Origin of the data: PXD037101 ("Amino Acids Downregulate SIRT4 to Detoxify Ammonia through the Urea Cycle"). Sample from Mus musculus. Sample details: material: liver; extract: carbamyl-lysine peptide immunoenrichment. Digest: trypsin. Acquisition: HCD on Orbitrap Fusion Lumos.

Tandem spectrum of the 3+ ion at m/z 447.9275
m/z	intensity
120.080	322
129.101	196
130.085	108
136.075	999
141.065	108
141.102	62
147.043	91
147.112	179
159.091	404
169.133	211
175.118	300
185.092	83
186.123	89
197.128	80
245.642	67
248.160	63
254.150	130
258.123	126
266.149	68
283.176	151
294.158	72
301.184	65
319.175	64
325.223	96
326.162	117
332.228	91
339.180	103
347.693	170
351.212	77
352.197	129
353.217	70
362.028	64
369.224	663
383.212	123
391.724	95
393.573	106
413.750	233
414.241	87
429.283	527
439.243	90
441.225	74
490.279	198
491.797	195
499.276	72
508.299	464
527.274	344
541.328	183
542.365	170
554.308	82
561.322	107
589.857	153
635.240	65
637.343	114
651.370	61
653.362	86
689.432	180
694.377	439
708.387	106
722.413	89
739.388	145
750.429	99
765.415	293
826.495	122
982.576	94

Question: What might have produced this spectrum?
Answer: YPVGVHFLPK[Carbamidomethyl]K, 0.90

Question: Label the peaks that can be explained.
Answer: 120.080 -> immonium F | 129.101 -> y1-H2O | 130.085 -> y1-NH3 | 136.075 -> immonium Y | 147.112 -> y1 | 254.150 -> internal PVG | 294.158 -> internal GVH | 332.228 -> y2 | 353.217 -> internal PVGV | 393.573 -> y10+++ | 413.750 -> y6++ | 429.283 -> y3 | 441.225 -> internal GVHF | 490.279 -> internal PVGVH | 491.797 -> y8++ | 541.328 -> y9++ | 542.365 -> y4 | 589.857 -> y10++ | 637.343 -> internal PVGVHF | 689.432 -> y5 | 826.495 -> y6 | 982.576 -> y8